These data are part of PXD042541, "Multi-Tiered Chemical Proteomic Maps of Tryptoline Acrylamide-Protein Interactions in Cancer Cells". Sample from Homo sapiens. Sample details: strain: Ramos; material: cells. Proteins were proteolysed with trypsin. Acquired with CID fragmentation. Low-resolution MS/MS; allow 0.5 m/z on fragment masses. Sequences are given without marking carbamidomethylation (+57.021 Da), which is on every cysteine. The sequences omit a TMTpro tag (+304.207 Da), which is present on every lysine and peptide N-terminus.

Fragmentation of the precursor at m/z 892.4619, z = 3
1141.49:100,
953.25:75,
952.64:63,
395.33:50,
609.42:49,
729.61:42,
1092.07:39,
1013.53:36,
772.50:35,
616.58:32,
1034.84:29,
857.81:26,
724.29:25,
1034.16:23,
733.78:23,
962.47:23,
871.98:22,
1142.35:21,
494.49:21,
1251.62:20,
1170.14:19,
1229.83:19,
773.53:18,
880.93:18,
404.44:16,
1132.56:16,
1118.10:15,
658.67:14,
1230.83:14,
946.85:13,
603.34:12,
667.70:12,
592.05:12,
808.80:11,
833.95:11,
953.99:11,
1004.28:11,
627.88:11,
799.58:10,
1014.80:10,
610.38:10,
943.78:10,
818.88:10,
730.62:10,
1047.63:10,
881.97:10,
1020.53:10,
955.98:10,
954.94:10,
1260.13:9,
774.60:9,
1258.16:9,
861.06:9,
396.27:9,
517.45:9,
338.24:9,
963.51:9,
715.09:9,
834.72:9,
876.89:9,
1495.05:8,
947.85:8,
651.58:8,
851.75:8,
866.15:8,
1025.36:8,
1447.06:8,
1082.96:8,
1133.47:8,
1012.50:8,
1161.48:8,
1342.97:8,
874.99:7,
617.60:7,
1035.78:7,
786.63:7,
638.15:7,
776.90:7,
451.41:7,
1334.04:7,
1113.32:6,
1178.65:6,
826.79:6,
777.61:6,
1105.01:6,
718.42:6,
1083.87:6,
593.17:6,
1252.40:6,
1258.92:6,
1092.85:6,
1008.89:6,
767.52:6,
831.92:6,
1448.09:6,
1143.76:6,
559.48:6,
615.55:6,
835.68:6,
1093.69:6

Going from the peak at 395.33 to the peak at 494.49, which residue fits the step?
A difference of 99.16 is observed; it matches valine (V), residue mass 99.07.

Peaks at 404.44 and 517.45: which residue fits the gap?
For a gap of 113.01, the match is leucine or isoleucine (L/I), with residue mass 113.08.

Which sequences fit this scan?
VLVIGCGNSELSEQLYDVGYR
Est. probability: 0.99

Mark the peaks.
- 338.24: y2
- 395.33: y3
- 494.49: y4
- 609.42: y5
- 772.50: y6
- 1013.53: y8
- 1229.83: y10
- 615.55: y10 2+
- 404.44: b1
- 517.45: b2
- 616.58: b3
- 729.61: b4
- 786.63: b5
- 667.70: b10 2+
- 1447.06: b11
- 724.29: b11 2+
- 767.52: b12 2+
- 952.64: b15 2+
- 1034.16: b16 2+
- 1141.49: b18 2+
- 658.67: b10-H2O 2+
- 715.09: b11-H2O 2+
- 943.78: b15-H2O 2+
- 1025.36: b16-H2O 2+
- 396.27: y3 13C
- 610.38: y5 13C
- 617.60: b3 13C
- 730.62: b4 13C
- 773.53: y6 13C
- 1230.83: y10 13C
- 1448.09: b11 13C

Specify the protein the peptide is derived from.
eEF1A lysine and N-terminal methyltransferase (METTL13, Q8N6R0), residues 52 to 72.

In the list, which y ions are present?
y2, y3, y4, y5, y6, y8 and y10.